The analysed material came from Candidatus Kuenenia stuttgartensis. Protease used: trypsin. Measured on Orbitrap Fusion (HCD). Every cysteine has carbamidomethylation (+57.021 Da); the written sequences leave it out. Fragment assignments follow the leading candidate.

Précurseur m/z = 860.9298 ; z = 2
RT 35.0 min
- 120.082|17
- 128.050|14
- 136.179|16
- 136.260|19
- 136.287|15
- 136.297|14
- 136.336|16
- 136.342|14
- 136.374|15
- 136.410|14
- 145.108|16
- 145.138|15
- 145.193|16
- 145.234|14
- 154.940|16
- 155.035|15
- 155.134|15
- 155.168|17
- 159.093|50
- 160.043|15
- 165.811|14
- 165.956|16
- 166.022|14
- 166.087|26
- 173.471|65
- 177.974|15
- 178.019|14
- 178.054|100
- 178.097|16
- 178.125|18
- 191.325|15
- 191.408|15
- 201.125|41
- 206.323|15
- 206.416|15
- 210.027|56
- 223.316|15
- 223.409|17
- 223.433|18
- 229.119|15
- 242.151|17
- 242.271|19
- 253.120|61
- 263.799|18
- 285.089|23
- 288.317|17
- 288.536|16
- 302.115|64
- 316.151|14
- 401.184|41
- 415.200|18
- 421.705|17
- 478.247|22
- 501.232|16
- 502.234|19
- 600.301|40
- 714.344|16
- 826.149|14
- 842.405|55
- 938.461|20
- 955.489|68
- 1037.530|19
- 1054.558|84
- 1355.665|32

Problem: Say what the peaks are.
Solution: 166.087: y1 +F, 253.120: y2 +S, 501.232: b5, 600.301: b6 +V, 714.344: b7 +N, 842.405: b8 +Q, 421.705: b8^2+, 955.489: b9 +I, 478.247: b9^2+, 1054.558: b10 +V, 1355.665: b12 +WD, 938.461: b9-NH3, 1037.530: b10-NH3, 316.151: internal DLS, 401.184: internal VWD, 415.200: internal WDL, 502.234: internal WDLS, 120.082: immonium F, 159.093: immonium W

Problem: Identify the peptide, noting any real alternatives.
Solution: ADADKVNQIVWDLSF (0.99)

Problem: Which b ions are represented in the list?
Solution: b5, b6, b7, b8, b9, b10 and b12.

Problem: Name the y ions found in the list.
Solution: y1 and y2.

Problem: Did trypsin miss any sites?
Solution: No cut occurred after K5, so the count is 1.